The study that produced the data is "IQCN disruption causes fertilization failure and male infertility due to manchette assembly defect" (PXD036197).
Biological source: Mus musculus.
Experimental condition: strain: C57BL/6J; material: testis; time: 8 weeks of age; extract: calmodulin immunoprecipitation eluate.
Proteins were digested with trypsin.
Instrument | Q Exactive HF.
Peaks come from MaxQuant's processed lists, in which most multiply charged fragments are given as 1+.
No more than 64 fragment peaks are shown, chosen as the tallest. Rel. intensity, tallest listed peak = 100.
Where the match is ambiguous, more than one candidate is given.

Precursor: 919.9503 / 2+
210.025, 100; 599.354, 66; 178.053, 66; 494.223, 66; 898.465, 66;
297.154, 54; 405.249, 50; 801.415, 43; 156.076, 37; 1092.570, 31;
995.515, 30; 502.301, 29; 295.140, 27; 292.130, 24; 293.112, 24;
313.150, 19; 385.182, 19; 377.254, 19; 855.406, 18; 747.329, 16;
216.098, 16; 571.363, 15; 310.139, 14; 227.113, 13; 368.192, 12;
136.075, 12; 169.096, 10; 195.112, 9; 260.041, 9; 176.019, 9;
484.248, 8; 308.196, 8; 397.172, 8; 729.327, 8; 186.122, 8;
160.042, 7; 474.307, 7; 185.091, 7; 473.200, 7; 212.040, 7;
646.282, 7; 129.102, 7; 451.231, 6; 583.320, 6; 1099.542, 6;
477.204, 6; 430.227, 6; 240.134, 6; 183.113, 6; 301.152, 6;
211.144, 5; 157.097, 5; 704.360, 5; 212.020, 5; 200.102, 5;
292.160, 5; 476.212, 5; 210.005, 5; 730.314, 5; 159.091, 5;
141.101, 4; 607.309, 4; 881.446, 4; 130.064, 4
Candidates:
1) YDPAQATPPPPPLPSQY 0.99
Mods: none | Elemental formula: C86H123N19O26 | Calculated monoisotopic mass: 1837.8887 Da | Precursor error: -1.4 ppm | Specificity: one end was not made by the enzyme | Residues whose order the peaks leave open: Y1-A6, Q16-Y17
Fragment matches:
m/z 136.075: immonium Y
m/z 292.130: y2-H2O
m/z 293.112: y2-NH3
m/z 295.140: internal-PSQ-H2O
m/z 297.154: internal-PAQ
m/z 301.152: internal-QAT
m/z 308.196: internal-PPL
m/z 310.139: y2
m/z 313.150: internal-PSQ
m/z 368.192: internal-PAQA
m/z 397.172: y3
m/z 405.249: internal-PPPL
m/z 476.212: y4-H2O
m/z 494.223: y4
m/z 502.301: internal-PPPPL
m/z 599.354: internal-PPPPPL
m/z 607.309: y5
m/z 646.282: b6
m/z 704.360: y6
m/z 747.329: b7
m/z 801.415: y7
m/z 881.446: y8-NH3
m/z 898.465: y8
m/z 995.515: y9
m/z 1092.570: y10